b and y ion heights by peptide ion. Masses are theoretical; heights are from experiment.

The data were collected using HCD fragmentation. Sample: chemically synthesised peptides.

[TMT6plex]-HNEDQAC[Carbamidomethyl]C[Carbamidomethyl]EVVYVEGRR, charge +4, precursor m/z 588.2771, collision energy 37
mz:175.119 int:579 <y_1>
mz:184.118 int:180 <b_1 2+>
mz:194.624 int:60 <y_3 2+>
mz:241.140 int:490 <b_2 2+>
mz:305.661 int:360 <b_3 2+>
mz:308.680 int:40 <y_5 2+>
mz:331.220 int:20 <y_2>
mz:363.174 int:539 <b_4 2+>
mz:367.229 int:999 <b_1>
mz:388.242 int:130 <y_3>
mz:390.212 int:110 <y_6 2+>
mz:427.204 int:170 <b_5 2+>
mz:439.746 int:130 <y_7 2+>
mz:462.722 int:60 <b_6 2+>
mz:481.272 int:370 <b_2>
mz:489.280 int:160 <y_8 2+>
mz:517.284 int:90 <y_4>
mz:553.801 int:90 <y_9 2+>
mz:610.315 int:200 <b_3>
mz:616.353 int:100 <y_5>
mz:633.817 int:190 <y_10 2+>
mz:713.832 int:180 <y_11 2+>
mz:725.342 int:639 <b_4>
mz:749.350 int:70 <y_12 2+>
mz:779.416 int:130 <y_6>
mz:813.380 int:30 <y_13 2+>
mz:853.400 int:120 <b_5>
mz:878.484 int:90 <y_7>
mz:924.437 int:70 <b_6>
mz:977.553 int:30 <y_8>
mz:1106.595 int:30 <y_9>

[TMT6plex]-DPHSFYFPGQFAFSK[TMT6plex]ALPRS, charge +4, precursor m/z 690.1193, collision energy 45
mz:290.158 int:260 <b_3 2+>
mz:333.674 int:290 <b_4 2+>
mz:345.197 int:999 <b_1>
mz:359.204 int:70 <y_3>
mz:407.208 int:50 <b_5 2+>
mz:442.250 int:130 <b_2>
mz:472.288 int:40 <y_4>
mz:488.740 int:30 <b_6 2+>
mz:543.325 int:30 <y_5>
mz:567.845 int:30 <y_8 2+>
mz:579.309 int:70 <b_3>
mz:603.364 int:40 <y_9 2+>
mz:666.341 int:60 <b_4>
mz:676.898 int:50 <y_10 2+>
mz:740.927 int:20 <y_11 2+>
mz:769.438 int:50 <y_12 2+>
mz:813.409 int:20 <b_5>
mz:817.964 int:80 <y_13 2+>
mz:891.499 int:10 <y_14 2+>
mz:900.583 int:10 <y_6>
mz:976.473 int:20 <b_6>
mz:987.615 int:20 <y_7>
mz:1134.683 int:30 <y_8>
mz:1205.720 int:40 <y_9>
mz:1352.789 int:10 <y_10>
mz:1480.847 int:20 <y_11>
mz:1634.922 int:20 <y_13>

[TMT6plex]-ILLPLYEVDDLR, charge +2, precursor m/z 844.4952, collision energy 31
mz:175.119 int:120 <y_1>
mz:288.203 int:999 <y_2>
mz:343.254 int:400 <b_1>
mz:403.230 int:220 <y_3>
mz:456.338 int:519 <b_2>
mz:518.257 int:20 <y_4>
mz:560.288 int:10 <y_9 2+>
mz:569.422 int:779 <b_3>
mz:617.325 int:100 <y_5>
mz:666.475 int:20 <b_4>
mz:746.368 int:20 <y_6>
mz:779.559 int:120 <b_5>
mz:909.431 int:40 <y_7>
mz:942.623 int:70 <b_6>
mz:1022.515 int:30 <y_8>
mz:1071.665 int:120 <b_7>
mz:1119.568 int:809 <y_9>
mz:1170.734 int:40 <b_8>
mz:1232.652 int:230 <y_10>
mz:1285.760 int:120 <b_9>
mz:1345.736 int:370 <y_11>
mz:1400.787 int:410 <b_10>
mz:1513.871 int:30 <b_11>

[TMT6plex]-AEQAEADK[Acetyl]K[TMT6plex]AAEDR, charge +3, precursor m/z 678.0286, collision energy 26
mz:175.119 int:549 <y_1>
mz:290.146 int:420 <y_2>
mz:301.207 int:50 <b_1>
mz:430.250 int:110 <b_2>
mz:490.226 int:30 <y_4>
mz:544.817 int:999 <y_7 2+>
mz:558.308 int:50 <b_3>
mz:561.263 int:20 <y_5>
mz:602.330 int:30 <y_8 2+>
mz:629.346 int:60 <b_4>
mz:637.849 int:290 <y_9 2+>
mz:736.411 int:140 <b_9 2+>
mz:737.889 int:40 <y_11 2+>
mz:758.388 int:130 <b_5>
mz:771.930 int:100 <b_10 2+>
mz:801.918 int:30 <y_12 2+>
mz:807.449 int:70 <b_11 2+>
mz:866.439 int:70 <y_13 2+>
mz:871.970 int:280 <b_12 2+>
mz:929.483 int:410 <b_13 2+>
mz:944.452 int:310 <b_7>

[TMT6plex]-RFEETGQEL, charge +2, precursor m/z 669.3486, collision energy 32
mz:132.102 int:60 <y_1>
mz:261.145 int:40 <y_2>
mz:386.271 int:50 <b_1>
mz:396.216 int:100 <b_4 2+>
mz:446.740 int:50 <b_5 2+>
mz:475.251 int:80 <b_6 2+>
mz:533.340 int:10 <b_2>
mz:539.280 int:549 <b_7 2+>
mz:547.272 int:20 <y_5>
mz:603.801 int:999 <b_8 2+>
mz:662.382 int:60 <b_3>
mz:791.425 int:60 <b_4>
mz:892.473 int:40 <b_5>
mz:949.494 int:60 <b_6>
mz:1077.553 int:130 <b_7>
mz:1206.595 int:30 <b_8>

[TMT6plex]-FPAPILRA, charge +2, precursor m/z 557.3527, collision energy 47
mz:246.156 int:80 <y_2>
mz:359.240 int:60 <y_3>
mz:377.239 int:619 <b_1>
mz:472.324 int:20 <y_4>
mz:474.291 int:110 <b_2>
mz:545.328 int:999 <b_3>
mz:569.377 int:180 <y_5>
mz:640.414 int:60 <y_6>
mz:642.381 int:30 <b_4>
mz:737.467 int:340 <y_7>
mz:755.465 int:100 <b_5>

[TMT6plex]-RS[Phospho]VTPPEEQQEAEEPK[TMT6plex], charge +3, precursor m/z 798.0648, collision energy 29
mz:237.168 int:30 <y_2 2+>
mz:376.276 int:70 <y_1>
mz:386.271 int:30 <b_1>
mz:473.328 int:699 <y_2>
mz:530.280 int:30 <y_7 2+>
mz:538.771 int:110 <b_7 2+>
mz:594.309 int:10 <y_8 2+>
mz:602.371 int:160 <y_3>
mz:603.292 int:120 <b_8 2+>
mz:652.338 int:20 <b_3>
mz:667.321 int:140 <b_9 2+>
mz:753.386 int:270 <b_4>
mz:771.878 int:40 <y_11 2+>
mz:795.872 int:330 <b_11 2+>
mz:802.451 int:280 <y_5>
mz:820.404 int:999 <y_12 2+>
mz:831.390 int:170 <b_12 2+>
mz:870.928 int:30 <y_13 2+>
mz:895.912 int:150 <b_13 2+>
mz:920.462 int:20 <y_14 2+>
mz:931.493 int:130 <y_6>
mz:960.433 int:200 <b_14 2+>
mz:1059.552 int:50 <y_7>
mz:1076.534 int:10 <b_7>
mz:1187.611 int:20 <y_8>
mz:1205.577 int:20 <b_8>
mz:1316.653 int:20 <y_9>

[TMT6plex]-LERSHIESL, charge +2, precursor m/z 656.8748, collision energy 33
mz:110.071 int:130 <imm(H)>
mz:132.102 int:30 <y_1>
mz:219.134 int:60 <y_2>
mz:343.254 int:80 <b_1>
mz:348.177 int:30 <y_3>
mz:358.219 int:40 <b_4 2+>
mz:426.748 int:270 <b_5 2+>
mz:472.297 int:90 <b_2>
mz:483.290 int:340 <b_6 2+>
mz:547.811 int:999 <b_7 2+>
mz:591.327 int:350 <b_8 2+>
mz:598.320 int:50 <y_5>
mz:628.398 int:90 <b_3>
mz:685.352 int:40 <y_6>
mz:715.430 int:60 <b_4>
mz:841.453 int:80 <y_7>
mz:852.489 int:80 <b_5>
mz:970.495 int:80 <y_8>

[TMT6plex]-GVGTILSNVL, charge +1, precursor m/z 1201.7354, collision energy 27
mz:287.192 int:20 <b_1>
mz:386.260 int:160 <b_2>
mz:443.282 int:30 <b_3>
mz:544.329 int:190 <b_4>
mz:657.413 int:569 <b_5>
mz:770.497 int:659 <b_6>
mz:857.529 int:340 <b_7>
mz:971.572 int:569 <b_8>
mz:1070.641 int:999 <b_9>

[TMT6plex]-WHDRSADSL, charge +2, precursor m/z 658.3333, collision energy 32
mz:110.071 int:40 <imm(H)>
mz:219.134 int:20 <y_2>
mz:412.722 int:70 <b_4 2+>
mz:416.250 int:110 <b_1>
mz:456.238 int:10 <b_5 2+>
mz:491.756 int:30 <b_6 2+>
mz:549.270 int:999 <b_7 2+>
mz:553.308 int:30 <b_2>
mz:592.786 int:80 <b_8 2+>
mz:648.331 int:230 <y_6>
mz:668.335 int:200 <b_3>
mz:763.358 int:30 <y_7>
mz:900.417 int:100 <y_8>

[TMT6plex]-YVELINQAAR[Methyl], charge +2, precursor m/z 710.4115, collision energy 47
mz:189.135 int:789 <y_1>
mz:260.172 int:60 <y_2>
mz:331.209 int:70 <y_3>
mz:393.234 int:669 <b_1>
mz:459.267 int:50 <y_4>
mz:492.302 int:340 <b_2>
mz:573.310 int:60 <y_5>
mz:621.345 int:999 <b_3>
mz:686.394 int:30 <y_6>
mz:734.429 int:519 <b_4>
mz:799.478 int:50 <y_7>
mz:847.513 int:100 <b_5>
mz:928.521 int:20 <y_8>
mz:961.556 int:50 <b_6>
mz:1027.589 int:20 <y_9>